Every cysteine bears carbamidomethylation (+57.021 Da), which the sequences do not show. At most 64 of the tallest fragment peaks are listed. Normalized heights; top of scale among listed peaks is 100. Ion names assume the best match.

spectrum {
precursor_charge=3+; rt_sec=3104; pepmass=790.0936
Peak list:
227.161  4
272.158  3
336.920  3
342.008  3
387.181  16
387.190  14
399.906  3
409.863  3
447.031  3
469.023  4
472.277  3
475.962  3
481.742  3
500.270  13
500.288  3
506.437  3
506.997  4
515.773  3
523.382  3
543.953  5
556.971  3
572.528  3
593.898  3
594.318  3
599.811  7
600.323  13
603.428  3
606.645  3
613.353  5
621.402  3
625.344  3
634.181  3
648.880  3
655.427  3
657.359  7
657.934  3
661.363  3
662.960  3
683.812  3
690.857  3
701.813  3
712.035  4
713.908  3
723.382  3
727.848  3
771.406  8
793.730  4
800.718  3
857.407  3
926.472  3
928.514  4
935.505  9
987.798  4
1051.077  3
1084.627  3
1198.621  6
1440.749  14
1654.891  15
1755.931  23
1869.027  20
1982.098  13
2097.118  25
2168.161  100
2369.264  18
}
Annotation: 515.773 [y8++] | 1198.621 [y10] | 599.811 [y10++] | 1440.749 [y12] | 771.406 [y13++] | 1654.891 [y14] | 1755.931 [y15] | 1869.027 [y16] | 1982.098 [y17] | 2097.118 [y18] | 2168.161 [y19] | 272.158 [b3] | 387.190 [b4] | 500.270 [b5] | 613.353 [b6] | 472.277 [a5]
Leading candidate: TVADIITLTEIPAPPFKEEQR, high, 99%
Mods: none
Formula: C107H174N26O34
Calculated mass: 2367.2686 Da
Precursor error: -4.1 ppm
Intensity explained: 57%
Bonds covered: 10 of 20
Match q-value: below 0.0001
From protein: Aminoacyl-histidine dipeptidase (CCNA_03127, A0A0H3CE08)
Species: Caulobacter vibrioides
Residues whose order the peaks leave open: T1-V2, E10-I11, P12-A13, P14-R21

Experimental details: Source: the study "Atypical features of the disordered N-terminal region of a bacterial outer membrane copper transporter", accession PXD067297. Source organism: Caulobacter vibrioides NA1000. Sample details: strain: NA1000; medium: PYE. Enzymatic digestion was performed using trypsin. MS/MS acquired on timsTOF Pro.